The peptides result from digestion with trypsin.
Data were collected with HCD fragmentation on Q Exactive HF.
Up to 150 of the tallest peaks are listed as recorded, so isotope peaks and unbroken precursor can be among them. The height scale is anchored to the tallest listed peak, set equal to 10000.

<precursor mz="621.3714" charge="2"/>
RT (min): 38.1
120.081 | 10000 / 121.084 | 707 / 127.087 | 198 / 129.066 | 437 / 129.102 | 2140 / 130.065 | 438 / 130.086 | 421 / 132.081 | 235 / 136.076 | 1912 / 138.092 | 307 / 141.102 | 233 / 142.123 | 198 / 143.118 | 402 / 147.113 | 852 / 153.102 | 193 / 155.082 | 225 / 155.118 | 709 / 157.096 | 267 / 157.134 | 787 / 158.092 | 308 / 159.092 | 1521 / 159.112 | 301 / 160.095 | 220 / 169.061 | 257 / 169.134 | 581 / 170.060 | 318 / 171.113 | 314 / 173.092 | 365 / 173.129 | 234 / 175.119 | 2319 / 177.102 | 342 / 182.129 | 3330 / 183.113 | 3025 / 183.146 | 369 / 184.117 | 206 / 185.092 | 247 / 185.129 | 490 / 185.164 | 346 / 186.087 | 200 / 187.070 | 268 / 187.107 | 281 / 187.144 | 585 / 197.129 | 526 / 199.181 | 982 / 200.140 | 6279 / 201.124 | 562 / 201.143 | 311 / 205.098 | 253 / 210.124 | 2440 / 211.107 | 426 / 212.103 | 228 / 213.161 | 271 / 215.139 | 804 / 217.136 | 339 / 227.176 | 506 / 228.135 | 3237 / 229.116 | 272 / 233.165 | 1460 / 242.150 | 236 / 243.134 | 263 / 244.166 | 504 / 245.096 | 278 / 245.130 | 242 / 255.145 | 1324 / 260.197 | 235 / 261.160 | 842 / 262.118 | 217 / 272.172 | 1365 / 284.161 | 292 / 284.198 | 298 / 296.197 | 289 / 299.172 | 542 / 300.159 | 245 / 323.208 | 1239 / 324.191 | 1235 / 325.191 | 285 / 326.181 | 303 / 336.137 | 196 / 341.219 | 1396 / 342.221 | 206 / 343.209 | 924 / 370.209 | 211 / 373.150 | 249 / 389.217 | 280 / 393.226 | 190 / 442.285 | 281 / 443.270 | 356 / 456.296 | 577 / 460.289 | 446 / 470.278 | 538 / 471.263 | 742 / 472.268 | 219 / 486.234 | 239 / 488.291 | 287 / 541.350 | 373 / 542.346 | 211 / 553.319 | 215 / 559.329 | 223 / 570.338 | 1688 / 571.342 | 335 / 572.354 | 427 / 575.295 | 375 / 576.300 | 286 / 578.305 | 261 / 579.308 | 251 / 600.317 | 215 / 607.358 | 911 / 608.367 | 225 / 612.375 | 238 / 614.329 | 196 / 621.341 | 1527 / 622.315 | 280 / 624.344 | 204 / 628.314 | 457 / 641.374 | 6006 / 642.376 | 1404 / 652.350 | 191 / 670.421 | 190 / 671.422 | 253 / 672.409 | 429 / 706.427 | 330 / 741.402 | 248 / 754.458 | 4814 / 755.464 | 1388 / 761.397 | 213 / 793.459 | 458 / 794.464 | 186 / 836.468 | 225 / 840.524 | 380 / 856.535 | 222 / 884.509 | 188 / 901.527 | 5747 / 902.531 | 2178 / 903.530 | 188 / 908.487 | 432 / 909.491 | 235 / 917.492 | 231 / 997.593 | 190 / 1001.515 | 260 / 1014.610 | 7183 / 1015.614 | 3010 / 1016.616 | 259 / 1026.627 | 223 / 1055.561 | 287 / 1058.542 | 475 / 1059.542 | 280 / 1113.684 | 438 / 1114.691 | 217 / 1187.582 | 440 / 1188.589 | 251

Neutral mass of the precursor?
1240.728 Da, obtained as 2 × (m/z − 1.00728).

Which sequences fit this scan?
QVLFIANLAPR (confidence 99%)

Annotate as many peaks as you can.
120.08 imm(F)
121.08 imm(F) 13C
157.13 internal IA-CO
158.09 y1-NH3
175.12 y1
185.13 internal IA
185.16 internal VL-CO
186.09 internal AN
200.14 a2
201.14 a2 13C
210.12 b2-H2O
211.11 b2-NH3
213.16 internal VL
228.14 b2
233.17 internal LF-CO
255.15 y2-NH3
261.16 internal LF
272.17 y2
299.17 internal IAN
323.21 b3-H2O
324.19 b3-NH3
325.19 b3-NH3 13C
326.18 y3-NH3
341.22 b3
342.22 b3 13C
343.21 y3
370.21 internal ANLA
456.30 y4
470.28 b4-H2O
471.26 b4-NH3
472.27 b4-NH3 13C
488.29 b4
570.34 y5
571.34 y5 13C
624.34 y6-NH3
641.37 y6
642.38 y6 13C
672.41 b6
754.46 y7
755.46 y7 13C
884.51 y8-NH3
901.53 y8
902.53 y8 13C
903.53 y8 13C2
997.59 y9-NH3
1014.61 y9
1015.61 y9 13C
1016.62 y9 13C2
1113.68 y10
1114.69 y10 13C